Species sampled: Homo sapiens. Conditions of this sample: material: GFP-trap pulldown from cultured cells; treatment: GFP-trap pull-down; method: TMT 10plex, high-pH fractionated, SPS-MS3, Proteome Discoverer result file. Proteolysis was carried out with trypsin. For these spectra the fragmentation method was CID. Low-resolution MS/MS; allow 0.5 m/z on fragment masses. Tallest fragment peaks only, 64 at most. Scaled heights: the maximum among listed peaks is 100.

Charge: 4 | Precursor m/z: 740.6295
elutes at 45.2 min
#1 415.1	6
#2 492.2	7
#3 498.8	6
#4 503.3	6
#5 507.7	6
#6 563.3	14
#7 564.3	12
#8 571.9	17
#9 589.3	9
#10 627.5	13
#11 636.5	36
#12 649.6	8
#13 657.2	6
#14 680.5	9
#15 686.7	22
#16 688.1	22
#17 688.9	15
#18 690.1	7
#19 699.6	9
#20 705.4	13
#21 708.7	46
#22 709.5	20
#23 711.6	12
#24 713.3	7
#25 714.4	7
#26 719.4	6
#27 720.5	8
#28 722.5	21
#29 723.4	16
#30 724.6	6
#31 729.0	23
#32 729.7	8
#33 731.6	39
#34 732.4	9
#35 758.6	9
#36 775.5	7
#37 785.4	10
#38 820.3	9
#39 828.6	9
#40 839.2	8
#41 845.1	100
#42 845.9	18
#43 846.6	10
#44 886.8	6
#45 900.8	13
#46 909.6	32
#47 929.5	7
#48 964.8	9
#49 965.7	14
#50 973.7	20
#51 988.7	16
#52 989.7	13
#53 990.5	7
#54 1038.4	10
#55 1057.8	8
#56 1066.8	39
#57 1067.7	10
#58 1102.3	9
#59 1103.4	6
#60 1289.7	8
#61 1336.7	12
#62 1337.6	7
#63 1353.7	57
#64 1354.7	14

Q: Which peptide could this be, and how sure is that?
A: SK[TMT6plex]GPSAAGEQEPDK[TMT6plex]ESGASVDEVAR
Posterior probability: 99%

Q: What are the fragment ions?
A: 589.3: y_5, 775.5: y_7, 846.6: y_8, 845.1: y_14(2+), 909.6: y_15(2+), 973.7: y_16(2+), 649.6: y_16(3+), 1038.4: y_17(2+), 1066.8: y_18(2+), 711.6: y_18(3+), 1102.3: y_19(2+), 820.3: y_22(3+), 839.2: y_23(3+), 828.6: b_7, 507.7: b_9(2+), 571.9: b_10(2+), 636.5: b_11(2+)

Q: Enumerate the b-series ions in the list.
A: b7, b9, b10 and b11.

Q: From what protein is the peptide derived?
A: Methionine aminopeptidase 2 (METAP2, P50579), residues 45 to 69.